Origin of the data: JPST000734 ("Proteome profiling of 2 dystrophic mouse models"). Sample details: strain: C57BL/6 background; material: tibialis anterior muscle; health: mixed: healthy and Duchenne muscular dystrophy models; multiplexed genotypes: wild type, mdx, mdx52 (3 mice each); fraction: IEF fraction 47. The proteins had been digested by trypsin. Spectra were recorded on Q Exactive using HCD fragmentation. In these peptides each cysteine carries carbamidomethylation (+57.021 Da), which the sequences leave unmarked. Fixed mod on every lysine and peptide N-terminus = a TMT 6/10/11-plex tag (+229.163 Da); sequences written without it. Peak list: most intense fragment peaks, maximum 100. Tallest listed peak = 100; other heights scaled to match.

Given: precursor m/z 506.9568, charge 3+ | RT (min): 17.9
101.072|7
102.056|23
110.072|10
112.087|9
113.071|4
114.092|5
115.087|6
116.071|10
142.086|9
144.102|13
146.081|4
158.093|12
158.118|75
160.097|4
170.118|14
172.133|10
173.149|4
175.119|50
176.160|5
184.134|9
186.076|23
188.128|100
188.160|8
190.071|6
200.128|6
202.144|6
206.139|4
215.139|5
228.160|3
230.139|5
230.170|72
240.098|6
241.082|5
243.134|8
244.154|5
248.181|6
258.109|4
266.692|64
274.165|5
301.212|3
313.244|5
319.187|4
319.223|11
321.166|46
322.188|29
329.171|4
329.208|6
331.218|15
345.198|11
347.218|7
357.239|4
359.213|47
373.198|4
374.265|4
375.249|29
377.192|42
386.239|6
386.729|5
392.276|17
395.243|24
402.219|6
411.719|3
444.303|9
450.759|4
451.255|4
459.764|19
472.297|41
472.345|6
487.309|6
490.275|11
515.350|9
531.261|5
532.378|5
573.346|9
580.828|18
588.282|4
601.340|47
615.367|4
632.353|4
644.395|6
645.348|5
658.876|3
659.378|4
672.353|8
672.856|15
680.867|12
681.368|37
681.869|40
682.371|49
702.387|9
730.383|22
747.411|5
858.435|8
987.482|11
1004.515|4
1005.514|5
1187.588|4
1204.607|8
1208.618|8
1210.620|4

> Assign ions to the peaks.
101.072: immonium Q | 102.056: immonium E | 112.087: immonium R-NH3 | 158.093: y1-NH3 | 175.119: y1 | 230.170: tag ion | 266.692: y2(2+) | 359.213: b1 | 386.239: y4-H2O(2+) | 386.729: y4-NH3(2+) | 395.243: y4(2+) | 444.303: a2 | 450.759: y5-H2O(2+) | 451.255: y5-NH3(2+) | 459.764: y5(2+) | 472.297: b2 | 515.350: y2-NH3 | 532.378: y2 | 573.346: a3 | 580.828: y7(2+) | 601.340: b3 | 615.367: QEK internal | 644.395: y3-NH3 | 702.387: a4 | 730.383: b4 | 858.435: b5 | 987.482: b6

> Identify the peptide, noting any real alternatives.
ELEEQEKR (0.99)

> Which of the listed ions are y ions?
y1, y2, y4, y5 and y7.

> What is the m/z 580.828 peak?
m/z 580.828 represents y7(2+), namely the last 7 residues (LEEQEKR), charge 2+.

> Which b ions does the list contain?
b1, b2, b3, b4, b5 and b6.

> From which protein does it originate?
Ubiquitin carboxyl-terminal hydrolase 47 (Usp47, Q8BY87), residues 591 to 598.